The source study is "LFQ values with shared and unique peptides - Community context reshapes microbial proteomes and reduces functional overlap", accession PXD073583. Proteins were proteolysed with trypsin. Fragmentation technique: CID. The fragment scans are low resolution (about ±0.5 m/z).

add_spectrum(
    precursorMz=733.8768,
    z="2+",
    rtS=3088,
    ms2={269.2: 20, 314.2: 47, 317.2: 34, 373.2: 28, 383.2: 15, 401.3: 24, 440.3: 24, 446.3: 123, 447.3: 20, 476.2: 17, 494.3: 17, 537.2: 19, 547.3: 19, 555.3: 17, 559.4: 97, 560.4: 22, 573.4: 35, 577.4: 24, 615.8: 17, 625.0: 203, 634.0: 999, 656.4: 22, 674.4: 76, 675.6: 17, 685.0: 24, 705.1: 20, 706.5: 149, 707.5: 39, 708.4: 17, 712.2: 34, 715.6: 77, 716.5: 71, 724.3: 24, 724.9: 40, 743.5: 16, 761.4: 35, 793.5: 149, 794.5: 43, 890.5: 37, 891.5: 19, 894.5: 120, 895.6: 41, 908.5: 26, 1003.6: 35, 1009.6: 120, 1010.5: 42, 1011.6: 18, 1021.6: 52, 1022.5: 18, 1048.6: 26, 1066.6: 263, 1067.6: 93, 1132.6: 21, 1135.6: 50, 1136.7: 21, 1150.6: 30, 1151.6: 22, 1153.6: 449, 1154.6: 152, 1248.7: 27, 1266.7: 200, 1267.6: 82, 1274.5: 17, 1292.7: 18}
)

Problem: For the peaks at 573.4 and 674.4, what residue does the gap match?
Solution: The residue matching the gap of 101.0 is threonine (T), residue mass 101.0.

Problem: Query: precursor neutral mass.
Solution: First m/z − 1.00728, then × 2: 1465.739 Da.

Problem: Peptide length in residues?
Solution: Residue count: 14.

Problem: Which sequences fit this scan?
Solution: TVISGDTSFIEAAR
Conf.: 99%

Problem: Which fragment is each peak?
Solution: 634.0 y12^2+, 1153.6 y11, 1066.6 y10, 625.0 y12-H2O^2+, 1266.7 y12, 1154.6 y11 isotope, 793.5 y7, 706.5 y6, 446.3 y4, 1009.6 y9, 894.5 y8, 559.4 y5, 1067.6 y10 isotope, 1267.6 y12 isotope, 674.4 b7, 1021.6 b10, 1135.6 y11-H2O, 314.2 b3, 794.5 y7 isotope, 1010.5 y9 isotope, 895.6 y8 isotope, 724.9 prec-H2O^2+, 707.5 y6 isotope, 890.5 b9-H2O, 573.4 b6, 1003.6 b10-H2O, 761.4 b8, 317.2 y3, 1150.6 b11, 1248.7 y12-H2O, 1048.6 y10-H2O, 908.5 b9, 577.4 y11^2+, 401.3 b4, 440.3 b5-H2O, 560.4 y5 isotope, 1151.6 b11 isotope, 656.4 b7-H2O, 1132.6 b11-H2O, 447.3 y4 isotope, 1022.5 b10 isotope, 1292.7 b13, 555.3 b6-H2O, 383.2 b4-H2O

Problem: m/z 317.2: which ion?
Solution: The ion y3 accounts for m/z 317.2: the last 3 residues (AAR), charge 1+.